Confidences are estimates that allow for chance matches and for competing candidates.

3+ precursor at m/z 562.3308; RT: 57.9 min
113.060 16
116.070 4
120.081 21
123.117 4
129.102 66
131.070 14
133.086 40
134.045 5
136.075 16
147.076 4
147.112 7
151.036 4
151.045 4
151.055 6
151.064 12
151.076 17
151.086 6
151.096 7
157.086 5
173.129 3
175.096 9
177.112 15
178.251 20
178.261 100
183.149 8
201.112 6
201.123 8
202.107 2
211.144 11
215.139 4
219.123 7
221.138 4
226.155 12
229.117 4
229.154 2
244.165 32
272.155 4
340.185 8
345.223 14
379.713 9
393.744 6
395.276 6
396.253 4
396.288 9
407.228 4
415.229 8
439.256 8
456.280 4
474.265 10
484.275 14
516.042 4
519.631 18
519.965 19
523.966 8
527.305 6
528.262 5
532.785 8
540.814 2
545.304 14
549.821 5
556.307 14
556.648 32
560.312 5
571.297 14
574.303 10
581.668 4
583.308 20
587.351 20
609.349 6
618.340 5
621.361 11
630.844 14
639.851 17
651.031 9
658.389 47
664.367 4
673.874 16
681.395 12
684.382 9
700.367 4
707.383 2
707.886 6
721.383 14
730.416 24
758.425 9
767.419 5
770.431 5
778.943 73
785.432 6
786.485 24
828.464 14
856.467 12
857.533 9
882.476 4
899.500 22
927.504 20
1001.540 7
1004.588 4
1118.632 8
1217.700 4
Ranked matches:
  KPLEVNFAKALELRG (prob. 99%)
PTMs: none
Molecular formula: C77H129N21O21
Precursor mass error: +2.0 ppm
Bonds covered: 12 of 14
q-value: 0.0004
Precursor neutral mass: 1683.971 Da
Order not shown by the fragments: L13-G15
Peaks accounted for: 120.081 imm(F), 226.155 b2, 340.185 PLE internal, 345.223 y3, 393.744 y7++, 439.256 PLEV internal, 474.265 y4, 519.631 y14+++, 519.965 y14+++ M+1, 540.814 b10-H2O++, 549.821 b10++, 556.648 prec-NH3+++, 587.351 y5, 609.349 y11++, 658.389 y6, 664.367 b6-NH3, 673.874 y12++, 681.395 b6, 700.367 PLEVNF internal, 730.416 y13++, 770.431 y14-NH3++, 778.943 y14++, 786.485 y7, 828.464 b7, 882.476 b8-NH3, 899.500 b8, 1004.588 y9, 1118.632 y10, 1217.700 y11
Likely also present: DRWILTAAHTIYPK, 3+, precursor 562.31. Ions: 147.112 y1, 244.165 y2, 407.228 y3, 571.297 b4, 621.361 y5, 684.382 b5, 758.425 y6, 785.432 b6, 856.467 b7, 927.504 b8, 1001.540 y9

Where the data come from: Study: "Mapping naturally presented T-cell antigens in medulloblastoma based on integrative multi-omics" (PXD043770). Biological source: Homo sapiens. Experimental condition: material: brain tumor tissue; clinical group: medulloblastoma; extract: HLA class II immunoprecipitation (Tü39 and L243). No digest: the peptides were measured without adding a protease. Fragmentation by HCD; spectra measured on Orbitrap Fusion Lumos.